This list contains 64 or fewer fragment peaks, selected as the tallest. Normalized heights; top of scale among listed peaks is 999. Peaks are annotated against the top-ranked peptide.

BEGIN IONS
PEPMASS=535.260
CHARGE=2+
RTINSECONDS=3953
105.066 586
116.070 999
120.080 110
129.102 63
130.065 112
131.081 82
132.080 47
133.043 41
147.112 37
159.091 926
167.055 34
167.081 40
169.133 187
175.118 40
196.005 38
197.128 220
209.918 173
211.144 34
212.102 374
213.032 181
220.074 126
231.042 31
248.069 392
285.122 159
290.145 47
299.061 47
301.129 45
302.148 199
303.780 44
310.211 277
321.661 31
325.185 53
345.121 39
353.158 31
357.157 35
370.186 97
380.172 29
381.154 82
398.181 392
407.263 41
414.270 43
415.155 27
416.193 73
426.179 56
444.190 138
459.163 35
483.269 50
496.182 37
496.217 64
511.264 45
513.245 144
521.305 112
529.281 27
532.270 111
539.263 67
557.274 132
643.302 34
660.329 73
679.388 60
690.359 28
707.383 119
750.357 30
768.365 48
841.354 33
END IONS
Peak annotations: 116.070: y1+ | 133.043: Imm-C(cam) | 159.091: Imm-W | 169.133: internal-PV-CO | 197.128: internal-PV | 211.144: internal-LP | 212.102: internal-PN | 220.074: a2+ | 248.069: b2+ | 301.129: internal-NW | 302.148: y2+ | 310.211: internal-PVL | 325.185: internal-LPN | 345.121: b3+ | 357.157: internal-C[Carbamidomethyl]PV | 398.181: y3-H2O+ | 407.263: internal-PVLP | 416.193: y3+ | 426.179: b4-H2O+ | 444.190: b4+ | 496.217: y4-NH3+ | 511.264: internal-LPNW | 513.245: y4+ | 521.305: internal-PVLPN | 529.281: a5+ | 539.263: b5-H2O+ | 557.274: b5+ | 707.383: internal-PVLPNW | 750.357: b7-H2O+ | 768.365: b7+
Likeliest peptide: SC[Carbamidomethyl]PVLPNWP, high
Modifications: carbamidomethylation on C2
Formula: C49H72N12O13S
Monoisotopic mass: 1068.5063 Da
Backbone bonds with an ion: 7 of 8
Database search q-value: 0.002
Cleavage: one end was not made by the enzyme

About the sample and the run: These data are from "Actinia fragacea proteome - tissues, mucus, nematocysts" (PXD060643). Material from Actinia fragacea was analysed. Experimental condition: extract: SDT buffer protein extract, trypsin digest. Cleaved with trypsin. Spectra were recorded on Q Exactive HF using HCD fragmentation.